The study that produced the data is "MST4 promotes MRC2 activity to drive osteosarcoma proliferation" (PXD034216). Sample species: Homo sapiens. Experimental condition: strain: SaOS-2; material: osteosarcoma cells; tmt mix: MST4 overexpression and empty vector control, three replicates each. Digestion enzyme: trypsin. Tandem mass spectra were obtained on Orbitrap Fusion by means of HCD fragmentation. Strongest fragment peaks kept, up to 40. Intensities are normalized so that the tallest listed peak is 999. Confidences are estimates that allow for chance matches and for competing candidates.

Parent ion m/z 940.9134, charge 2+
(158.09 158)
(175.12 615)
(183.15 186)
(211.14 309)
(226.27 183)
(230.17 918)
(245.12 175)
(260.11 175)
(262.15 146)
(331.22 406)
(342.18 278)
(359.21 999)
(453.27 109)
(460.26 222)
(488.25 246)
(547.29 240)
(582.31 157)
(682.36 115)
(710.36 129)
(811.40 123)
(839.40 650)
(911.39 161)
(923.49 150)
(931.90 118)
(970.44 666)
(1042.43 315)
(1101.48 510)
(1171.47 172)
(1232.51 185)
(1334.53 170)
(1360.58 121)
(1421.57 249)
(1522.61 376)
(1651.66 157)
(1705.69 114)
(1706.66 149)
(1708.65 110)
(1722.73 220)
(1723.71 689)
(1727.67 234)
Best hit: (+229.16)-ETSYEMMMQC(+57.02)VSR (99%)
Formula: C73[13C]4H126N19[15N]O26S4
Theoretical neutral mass: 1879.8140 Da
Matched intensity: 62%
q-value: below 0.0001
Taxon: Homo sapiens
Precursor neutral mass: 1879.812 Da
Order taken from the database: C10-V11
Fragment assignments: y1-NH3 (158.09); y1 (175.12); whole tag (230.17); y2-NH3 (245.12); internal MQ (260.11); y2 (262.15); a1 (331.22); b2 (460.26); b3 (547.29); a4 (682.36); b4 (710.36); a5 (811.40); b5 (839.40); y7 (911.39); p-H2O 2+ (931.90); b6 (970.44); y8 (1042.43); b7 (1101.48); y9 (1171.47); b8 (1232.51); y10 (1334.53); b9 (1360.58); y11 (1421.57); y12 (1522.61)